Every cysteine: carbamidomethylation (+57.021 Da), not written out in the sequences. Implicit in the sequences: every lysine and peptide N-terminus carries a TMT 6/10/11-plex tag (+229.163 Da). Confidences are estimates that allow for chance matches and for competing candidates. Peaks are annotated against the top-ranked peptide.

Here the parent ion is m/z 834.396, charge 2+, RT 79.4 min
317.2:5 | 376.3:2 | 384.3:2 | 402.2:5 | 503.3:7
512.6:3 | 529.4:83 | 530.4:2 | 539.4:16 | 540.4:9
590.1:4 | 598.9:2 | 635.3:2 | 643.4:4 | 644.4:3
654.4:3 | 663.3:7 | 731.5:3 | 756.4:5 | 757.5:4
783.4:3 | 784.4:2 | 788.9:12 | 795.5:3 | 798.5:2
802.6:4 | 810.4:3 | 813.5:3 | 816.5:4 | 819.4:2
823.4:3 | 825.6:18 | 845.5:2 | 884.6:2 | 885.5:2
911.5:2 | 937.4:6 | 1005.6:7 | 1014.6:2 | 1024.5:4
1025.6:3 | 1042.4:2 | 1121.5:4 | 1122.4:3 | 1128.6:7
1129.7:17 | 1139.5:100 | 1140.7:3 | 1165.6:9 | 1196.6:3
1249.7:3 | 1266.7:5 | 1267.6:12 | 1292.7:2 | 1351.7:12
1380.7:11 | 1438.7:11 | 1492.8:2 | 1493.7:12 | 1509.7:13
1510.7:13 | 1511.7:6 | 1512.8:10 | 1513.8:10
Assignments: b1 317.2, y3-NH3 384.3, b2 503.3, y5 529.4, y5 M+1 530.4, a3 635.3, b3 663.3, y7 731.5, a4 795.5, b4 823.4, precursor-H2O++ 825.6, y8 845.5, b5 937.4, y9 1005.6, b6 1024.5, b6 M+1 1025.6, b7-H2O 1121.5, b7 1139.5, b7 M+1 1140.7, y10 1165.6, b8 1196.6, b9 1267.6, y11 1351.7, b10 1380.7, b11 1493.7
Rank 1: SWCCNSDGALLR, firm
PTMs: only the fixed ones
Cleavages seen: 11 of 11
Source protein: Calcineurin-binding protein cabin-1 (CABIN1, Q9Y6J0)
Location: 903-914
Taxon: Homo sapiens
Measured neutral mass: 1666.777 Da
Order taken from the database: none

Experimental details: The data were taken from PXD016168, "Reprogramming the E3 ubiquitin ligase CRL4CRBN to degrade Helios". This one is from Homo sapiens. Experimental condition: run type: fraction series; strain: Jurkat; material: cells; health: T-cell acute lymphoblastic leukemia cell line; time: 4 hours; tmt channels: vehicle (DMSO) x3, ALV1 1 µM, ALV2 1 µM; fraction: 24. For digestion, trypsin was used. These are CID spectra acquired on Orbitrap Fusion Lumos. Low-resolution MS/MS; allow 0.5 m/z on fragment masses.